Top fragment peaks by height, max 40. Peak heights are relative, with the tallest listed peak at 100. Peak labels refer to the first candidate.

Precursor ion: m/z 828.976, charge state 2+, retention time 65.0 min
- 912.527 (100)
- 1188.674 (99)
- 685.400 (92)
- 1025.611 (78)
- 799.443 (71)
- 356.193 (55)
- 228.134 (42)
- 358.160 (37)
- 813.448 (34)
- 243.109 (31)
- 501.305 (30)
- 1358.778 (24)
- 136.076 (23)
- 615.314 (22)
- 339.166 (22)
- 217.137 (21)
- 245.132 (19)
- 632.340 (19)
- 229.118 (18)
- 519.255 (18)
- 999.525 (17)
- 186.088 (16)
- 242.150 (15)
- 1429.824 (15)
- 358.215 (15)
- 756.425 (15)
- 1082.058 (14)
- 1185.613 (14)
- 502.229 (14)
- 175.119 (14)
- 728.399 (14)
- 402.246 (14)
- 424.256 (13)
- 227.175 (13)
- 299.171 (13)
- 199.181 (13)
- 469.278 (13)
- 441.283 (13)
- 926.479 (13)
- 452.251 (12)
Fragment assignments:
175.12  y1
402.25  y3
685.40  y6
799.44  y7
912.53  y8
1025.61  y9
1188.67  y10
1358.78  y12
1429.82  y13
228.13  b2
299.17  b3
356.19  b4
469.28  b5
632.34  b6
339.17  b4-NH3
452.25  b5-NH3
615.31  b6-NH3
728.40  b7-NH3
441.28  a5
186.09  int(NA)
199.18  int(IL-CO)
227.18  int(IL)
242.15  int(AGL)
243.11  int(NAG)
136.08  imm Y
Putative IDs:
* INAGLYILNPSVINR, probability 95%
PTMs: none
Elemental formula: C75H125N21O21
Monoisotopic mass: 1655.9359 Da
Matched intensity: 74%
Bond coverage: 10 of 14
Protein: mannose-1-phosphate guanylyltransferase (PSYICH_LOCUS4686, A0A9P0CJG0)
Position in protein: 174-188
Organism: Psylliodes chrysocephalus
Neutral mass: 1655.937 Da
Stretches of unproven order: I1-N2, P10-V12, I13-N14

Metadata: The sample material stems from Psylliodes chrysocephalus. Experimental condition: material: whole body, adult females (pool of 4). Digested with trypsin. Measured on Q Exactive (HCD).